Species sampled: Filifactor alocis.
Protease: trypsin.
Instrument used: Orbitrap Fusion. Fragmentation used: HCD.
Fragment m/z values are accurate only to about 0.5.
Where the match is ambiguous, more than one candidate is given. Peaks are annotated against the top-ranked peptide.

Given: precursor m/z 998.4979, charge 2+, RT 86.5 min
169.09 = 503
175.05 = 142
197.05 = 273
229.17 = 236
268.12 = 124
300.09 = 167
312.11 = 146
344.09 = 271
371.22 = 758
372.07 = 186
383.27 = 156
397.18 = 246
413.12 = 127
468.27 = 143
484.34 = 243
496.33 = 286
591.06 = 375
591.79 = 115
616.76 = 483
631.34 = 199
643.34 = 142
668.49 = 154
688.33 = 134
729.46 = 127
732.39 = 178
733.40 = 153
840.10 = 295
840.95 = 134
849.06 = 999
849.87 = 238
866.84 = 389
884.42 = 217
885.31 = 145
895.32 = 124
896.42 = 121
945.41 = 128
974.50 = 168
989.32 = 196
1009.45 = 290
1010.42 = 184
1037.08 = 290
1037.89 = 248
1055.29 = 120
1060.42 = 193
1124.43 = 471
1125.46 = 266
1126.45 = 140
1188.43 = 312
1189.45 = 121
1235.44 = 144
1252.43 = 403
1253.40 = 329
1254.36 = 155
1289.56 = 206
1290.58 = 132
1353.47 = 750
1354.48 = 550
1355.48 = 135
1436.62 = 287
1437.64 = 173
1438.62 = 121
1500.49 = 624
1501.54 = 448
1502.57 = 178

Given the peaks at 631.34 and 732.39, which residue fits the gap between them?
The gap comes to 101.05. The residue that fits is threonine (T), residue mass 101.05.

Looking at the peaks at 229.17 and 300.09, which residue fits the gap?
The residue mass of alanine (A) is 71.04, which matches the gap of 70.92.

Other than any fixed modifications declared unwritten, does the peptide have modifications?
Yes; oxidation on M13.

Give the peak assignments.
175.05: y1 +R
371.22: y3 +PV
484.34: y4 +L
631.34: y5 +M(+15.99)
732.39: y6 +T
895.32: y7 +Y
1009.45: y8 +N
1124.43: y9 +D
1252.43: y10 +Q
1353.47: y11 +T
1500.49: y12 +F
849.06: y14 2+ +PV
884.42: y15 2+ +A
229.17: b2 +LD
300.09: b3 +A
397.18: b4 +P
496.33: b5 +V
643.34: b6 +F
1235.44: y10-NH3
468.27: a5
989.32: precursor-H2O 2+
372.07: y3 iso1
1010.42: y8 iso1
1125.46: y9 iso1
1253.40: y10 iso1
1354.48: y11 iso1
1501.54: y12 iso1

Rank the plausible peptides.
- LDAPVFTQDNYTM(+15.99)LPVR, probability 99%